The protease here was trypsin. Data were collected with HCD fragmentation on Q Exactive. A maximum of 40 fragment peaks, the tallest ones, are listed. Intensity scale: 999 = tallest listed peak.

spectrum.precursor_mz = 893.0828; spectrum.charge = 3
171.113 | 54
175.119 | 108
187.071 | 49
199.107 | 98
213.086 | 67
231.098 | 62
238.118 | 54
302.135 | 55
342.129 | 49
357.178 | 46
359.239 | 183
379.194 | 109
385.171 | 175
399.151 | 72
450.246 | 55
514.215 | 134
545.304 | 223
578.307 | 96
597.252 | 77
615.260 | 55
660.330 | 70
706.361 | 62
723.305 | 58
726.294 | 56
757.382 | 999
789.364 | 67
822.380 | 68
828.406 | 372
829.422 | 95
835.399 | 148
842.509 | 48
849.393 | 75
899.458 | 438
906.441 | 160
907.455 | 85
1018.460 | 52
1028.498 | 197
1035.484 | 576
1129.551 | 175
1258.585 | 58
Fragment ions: y1 +R at 175.119, y3 +AL at 359.239, y5 +AD at 545.304, y6 +D at 660.330, y7 +P at 757.382, y7++ at 379.194, y9 +AA at 899.458, y10 +E at 1028.498, y11 +T at 1129.551, y12 +E at 1258.585, b4 at 450.246, b5 +Q at 578.307, b6 +Q at 706.361, b7 +E at 835.399, b8 +A at 906.441, b9 +E at 1035.484, b9-NH3 at 1018.460, internal-PT-CO at 171.113, internal-GE at 187.071, internal-PT at 199.107, internal-PD at 213.086, internal-ET at 231.098, internal-TEA at 302.135, internal-EPTG at 385.171, internal-PDAD at 399.151, internal-PTGEE at 514.215, internal-PTGEET at 615.260
Sequence: AQLHQQEAEPTGEETEAAPDADALR [0.99]
Theoretical neutral mass: 2676.2263 Da | Precursor mass error: +0.1 ppm | Matched intensity: 80% | Cleavages seen: 15 of 24 | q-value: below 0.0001